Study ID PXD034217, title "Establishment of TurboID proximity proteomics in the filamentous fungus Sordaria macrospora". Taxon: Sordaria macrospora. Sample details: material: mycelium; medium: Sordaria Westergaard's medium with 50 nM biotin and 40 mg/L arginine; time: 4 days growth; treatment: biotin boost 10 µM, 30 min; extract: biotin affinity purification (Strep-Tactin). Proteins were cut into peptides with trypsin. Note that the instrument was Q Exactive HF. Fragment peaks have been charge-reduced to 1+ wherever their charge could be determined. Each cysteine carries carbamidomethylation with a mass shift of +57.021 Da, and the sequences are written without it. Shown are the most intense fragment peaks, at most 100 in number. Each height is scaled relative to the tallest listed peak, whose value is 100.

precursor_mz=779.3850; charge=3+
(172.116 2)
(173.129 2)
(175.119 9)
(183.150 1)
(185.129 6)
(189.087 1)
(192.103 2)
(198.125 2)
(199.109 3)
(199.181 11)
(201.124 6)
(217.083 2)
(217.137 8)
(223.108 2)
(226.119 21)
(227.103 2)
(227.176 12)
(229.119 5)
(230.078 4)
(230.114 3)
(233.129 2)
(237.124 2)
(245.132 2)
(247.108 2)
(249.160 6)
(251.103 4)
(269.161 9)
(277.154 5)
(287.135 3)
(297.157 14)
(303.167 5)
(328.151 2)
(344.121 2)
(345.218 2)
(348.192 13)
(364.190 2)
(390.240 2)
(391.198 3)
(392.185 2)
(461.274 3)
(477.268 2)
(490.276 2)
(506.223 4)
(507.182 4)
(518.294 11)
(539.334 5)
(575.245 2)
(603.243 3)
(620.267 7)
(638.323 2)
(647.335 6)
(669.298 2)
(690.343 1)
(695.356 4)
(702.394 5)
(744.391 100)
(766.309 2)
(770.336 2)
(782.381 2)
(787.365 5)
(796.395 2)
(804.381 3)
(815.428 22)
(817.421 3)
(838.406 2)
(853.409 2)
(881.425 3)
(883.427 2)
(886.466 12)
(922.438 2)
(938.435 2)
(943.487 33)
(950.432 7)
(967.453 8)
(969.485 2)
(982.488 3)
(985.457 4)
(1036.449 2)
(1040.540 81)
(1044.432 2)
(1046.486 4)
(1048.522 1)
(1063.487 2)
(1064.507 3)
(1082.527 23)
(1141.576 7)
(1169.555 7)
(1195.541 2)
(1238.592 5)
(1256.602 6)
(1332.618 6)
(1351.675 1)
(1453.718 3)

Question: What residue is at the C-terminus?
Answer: Residue: arginine (R).

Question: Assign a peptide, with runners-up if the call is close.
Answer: ALYLNDNYLDTPGAAPETIER
Match confidence: almost certain, 99%

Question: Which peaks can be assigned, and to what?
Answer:
175.119: y1
185.129: b2
189.087: int DT-28
199.109: int TP
201.124: int LD-28
217.083: int DT
226.119: int PGA
227.103: int PE
229.119: int LD
230.078: int ND
249.160: int LY-28
277.154: int LY
287.135: y2-17
297.157: int PGAA
328.151: int PET
344.121: int NDN
348.192: b3
364.190: y6-17^2
390.240: int LYL
391.198: int YLN
392.185: int YLD
461.274: b4
506.223: int YLND
507.182: int NDNY
518.294: y4
647.335: y5
690.343: b6
744.391: y6
787.365: b7-17
804.381: b7
815.428: y7
881.425: y16^2
886.466: y8
938.435: y17^2
943.487: y9
950.432: b8-17
967.453: b8
1040.540: y10
1141.576: y11
1238.592: y12-18
1256.602: y12
1351.675: y13-18

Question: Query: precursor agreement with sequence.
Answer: theoretical_mz=779.3850; error=0.0 ppm.

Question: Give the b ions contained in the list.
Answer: b2, b3, b4, b6, b7 and b8.